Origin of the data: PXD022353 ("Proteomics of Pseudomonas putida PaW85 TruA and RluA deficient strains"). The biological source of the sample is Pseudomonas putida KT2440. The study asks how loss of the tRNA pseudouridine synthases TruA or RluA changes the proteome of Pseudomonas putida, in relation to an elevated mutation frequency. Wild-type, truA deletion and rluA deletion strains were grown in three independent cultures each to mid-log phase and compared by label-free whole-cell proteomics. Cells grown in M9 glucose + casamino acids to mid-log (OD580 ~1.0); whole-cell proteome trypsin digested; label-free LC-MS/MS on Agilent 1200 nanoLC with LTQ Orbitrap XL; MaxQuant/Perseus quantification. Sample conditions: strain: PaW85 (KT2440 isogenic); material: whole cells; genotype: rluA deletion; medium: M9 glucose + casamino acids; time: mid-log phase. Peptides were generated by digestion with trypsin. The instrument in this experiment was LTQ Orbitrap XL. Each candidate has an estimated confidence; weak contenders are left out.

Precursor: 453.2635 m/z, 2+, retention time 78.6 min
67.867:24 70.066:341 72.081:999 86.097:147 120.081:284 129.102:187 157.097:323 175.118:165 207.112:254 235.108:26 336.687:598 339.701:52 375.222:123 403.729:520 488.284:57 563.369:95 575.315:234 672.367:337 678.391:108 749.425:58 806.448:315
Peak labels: 175.118 y1+ | 563.369 y4+ | 678.391 y5+ | 339.701 y5++ | 749.425 y6+ | 375.222 y6++ | 806.448 y7+ | 403.729 y7++ | 157.097 b2+ | 129.102 a2+ | 72.081 immonium V | 86.097 immonium L/I | 120.081 immonium F
Leading candidate: VGADFLKR
Certainty: confident
Modified residues: none
Molecular formula: C41H68N12O11
Calculated monoisotopic mass: 904.5131 Da
Backbone bonds with an ion: 5 of 7
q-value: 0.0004
Order not fixed by the main ion series: F5-K7